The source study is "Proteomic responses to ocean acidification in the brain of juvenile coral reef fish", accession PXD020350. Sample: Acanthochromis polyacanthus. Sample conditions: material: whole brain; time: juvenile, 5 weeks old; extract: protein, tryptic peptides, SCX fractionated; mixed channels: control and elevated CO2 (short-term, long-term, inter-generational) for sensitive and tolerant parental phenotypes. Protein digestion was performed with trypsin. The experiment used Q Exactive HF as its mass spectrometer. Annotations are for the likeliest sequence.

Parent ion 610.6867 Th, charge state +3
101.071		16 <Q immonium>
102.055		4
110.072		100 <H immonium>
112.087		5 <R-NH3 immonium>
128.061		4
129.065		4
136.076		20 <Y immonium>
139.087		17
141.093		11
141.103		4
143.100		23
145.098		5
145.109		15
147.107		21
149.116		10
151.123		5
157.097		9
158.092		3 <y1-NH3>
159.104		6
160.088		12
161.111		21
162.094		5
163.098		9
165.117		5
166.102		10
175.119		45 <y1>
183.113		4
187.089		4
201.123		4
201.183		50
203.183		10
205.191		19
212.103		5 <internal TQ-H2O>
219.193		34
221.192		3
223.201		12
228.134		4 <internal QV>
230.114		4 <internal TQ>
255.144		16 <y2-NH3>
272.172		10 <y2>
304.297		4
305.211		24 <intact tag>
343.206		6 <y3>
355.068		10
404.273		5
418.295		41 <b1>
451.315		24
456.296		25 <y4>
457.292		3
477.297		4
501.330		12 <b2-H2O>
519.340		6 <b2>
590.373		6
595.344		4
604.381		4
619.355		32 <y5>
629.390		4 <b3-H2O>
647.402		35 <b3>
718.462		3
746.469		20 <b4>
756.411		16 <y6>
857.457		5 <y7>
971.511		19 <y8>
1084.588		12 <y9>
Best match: [+304.2054]-LTQVLNTHYLAPR
Posterior probability: 0.99
Modified residues: an iTRAQ 8-plex tag on the N-terminus
Elemental formula: C76[13C]7H136N23[15N]O22
Precursor error: -4.6 ppm
Backbone bonds with an ion: 12 of 12
Neutral mass: 1829.038 Da